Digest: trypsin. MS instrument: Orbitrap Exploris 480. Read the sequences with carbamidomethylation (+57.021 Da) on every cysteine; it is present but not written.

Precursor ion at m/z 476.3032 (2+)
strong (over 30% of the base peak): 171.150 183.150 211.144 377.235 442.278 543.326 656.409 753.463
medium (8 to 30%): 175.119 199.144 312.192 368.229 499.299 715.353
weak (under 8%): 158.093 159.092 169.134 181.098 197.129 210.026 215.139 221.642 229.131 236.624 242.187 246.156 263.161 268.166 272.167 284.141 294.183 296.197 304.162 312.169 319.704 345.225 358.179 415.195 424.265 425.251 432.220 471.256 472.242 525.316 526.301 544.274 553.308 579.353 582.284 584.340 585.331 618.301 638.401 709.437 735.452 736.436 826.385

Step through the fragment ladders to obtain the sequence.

Precursor m/z = 476.3032, charge = 2+, neutral mass = 950.592 Da.

y series, read from the C-terminus, starting from water plus a proton (19.018):
y1 175.119: +156.101 = R
y2 246.156: +71.037 = A
y3 345.225: +99.069 = V
y4 442.278: +97.053 = P
y5 543.326: +101.048 = T
y6 656.409: +113.083 = L/I
y7 753.463: +97.054 = P
Mass difference, last y ion to MH+: 198.14 = a gap consistent with V + V

b ions read from the N-terminal end; the starting point is a proton (1.007):
b2 199.144: +198.137 = a gap consistent with V + V
b3 296.197: +97.053 = P

The steps fix {198.137}PLTPVAR, where a mass stands for residues that they leave open. L is written for L/I.

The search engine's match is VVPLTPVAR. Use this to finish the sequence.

VV accounts for the 198.137 gap (calc. 198.137).
Whole peptide: calculated 950.591 Da, measured 950.592.

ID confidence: very strong, 99%
Ions assigned: 175.12 -> y1; 246.16 -> y2; 345.23 -> y3; 442.28 -> y4; 221.64 -> y4^2; 543.33 -> y5; 272.17 -> y5^2; 656.41 -> y6; 753.46 -> y7; 377.24 -> y7^2; 199.14 -> b2; 296.20 -> b3; 158.09 -> y1-NH3; 229.13 -> y2-NH3; 424.27 -> y4-H2O; 425.25 -> y4-NH3; 525.32 -> y5-H2O; 526.30 -> y5-NH3; 263.16 -> y5-H2O^2; 638.40 -> y6-H2O; 319.70 -> y6-H2O^2; 735.45 -> y7-H2O; 736.44 -> y7-NH3; 368.23 -> y7-H2O^2; 171.15 -> a2; 169.13 -> VP-CO internal; 183.15 -> PL-CO internal; 197.13 -> VP internal; 211.14 -> PL internal; 215.14 -> LT internal; 268.17 -> PVA internal; 294.18 -> PLT-H2O internal; 312.19 -> PLT internal; 579.35 -> PLTPVA internal
Probable second peptide in the scan: LKNDIQPWQER (3+, m/z 476.25): 242.19 -> b2; 304.16 -> y2; 432.22 -> y3; 471.26 -> b4; 584.34 -> b5; 618.30 -> y4; 715.35 -> y5